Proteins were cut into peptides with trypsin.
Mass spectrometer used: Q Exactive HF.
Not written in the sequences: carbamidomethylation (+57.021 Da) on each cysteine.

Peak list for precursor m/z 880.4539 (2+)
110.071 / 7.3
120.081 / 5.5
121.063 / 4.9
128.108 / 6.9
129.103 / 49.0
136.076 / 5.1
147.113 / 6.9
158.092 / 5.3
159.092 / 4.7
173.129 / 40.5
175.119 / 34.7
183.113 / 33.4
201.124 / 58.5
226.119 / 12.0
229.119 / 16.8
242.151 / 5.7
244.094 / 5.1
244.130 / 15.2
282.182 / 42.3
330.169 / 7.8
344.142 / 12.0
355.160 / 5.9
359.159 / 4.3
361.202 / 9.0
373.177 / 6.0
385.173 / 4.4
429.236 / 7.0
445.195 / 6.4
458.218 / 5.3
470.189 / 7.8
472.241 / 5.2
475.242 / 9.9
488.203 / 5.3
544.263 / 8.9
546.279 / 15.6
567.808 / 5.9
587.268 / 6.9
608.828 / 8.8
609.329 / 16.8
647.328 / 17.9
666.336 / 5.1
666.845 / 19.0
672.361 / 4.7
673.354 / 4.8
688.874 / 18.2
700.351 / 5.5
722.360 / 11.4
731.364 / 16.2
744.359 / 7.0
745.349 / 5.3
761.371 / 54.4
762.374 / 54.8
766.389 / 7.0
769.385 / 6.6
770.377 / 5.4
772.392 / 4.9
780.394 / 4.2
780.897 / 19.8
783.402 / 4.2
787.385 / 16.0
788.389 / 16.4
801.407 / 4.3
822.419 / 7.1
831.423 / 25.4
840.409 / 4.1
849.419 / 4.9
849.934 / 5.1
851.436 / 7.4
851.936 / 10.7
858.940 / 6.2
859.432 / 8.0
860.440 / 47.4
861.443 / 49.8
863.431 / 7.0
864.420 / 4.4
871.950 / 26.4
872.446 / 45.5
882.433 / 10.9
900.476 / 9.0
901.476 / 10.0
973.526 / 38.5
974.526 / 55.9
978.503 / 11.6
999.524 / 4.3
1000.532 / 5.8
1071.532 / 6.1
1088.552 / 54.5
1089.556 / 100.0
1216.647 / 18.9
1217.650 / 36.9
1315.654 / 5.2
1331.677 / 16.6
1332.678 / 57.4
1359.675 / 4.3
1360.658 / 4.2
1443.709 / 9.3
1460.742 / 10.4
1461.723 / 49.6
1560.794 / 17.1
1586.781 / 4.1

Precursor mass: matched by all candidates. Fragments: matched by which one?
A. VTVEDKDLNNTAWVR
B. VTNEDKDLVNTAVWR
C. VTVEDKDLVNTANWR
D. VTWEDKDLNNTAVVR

It is C, VTVEDKDLVNTANWR. Number of matched b and y ions: 16 for A, 6 for B, 21 for C and 3 for D.

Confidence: 99%
Fragment assignments:
- 201.124: b2
- 1088.552: y9
- 761.371: y6
- 861.443: y7 M+1
- 860.440: y7
- 872.446: parent-NH3++ M+1
- 282.182: b3-H2O
- 173.129: a2
- 973.526: y8
- 175.119: y1
- 183.113: b2-H2O
- 871.950: parent-NH3++
- 1216.647: y10
- 647.328: y5
- 229.119: internal-VE
- 1331.677: y11
- 788.389: b7 M+1
- 787.385: b7
- 546.279: y4
- 244.130: internal-DK
- 901.476: b8 M+1
- 475.242: y3
- 900.476: b8
- 361.202: y2
- 544.263: b5
- 608.828: y10++
- 330.169: internal-TVE
- 429.236: b4
- 445.195: internal-TVED
- 1071.532: y9-NH3
- 700.351: b13++
- 458.218: y3-NH3
- 158.092: y1-NH3
- 488.203: internal-EDKD
- 472.241: internal-VEDK
- 666.336: y11++
- 159.092: immonium W
- 672.361: b6
- 359.159: internal-DKD
- 780.394: y13++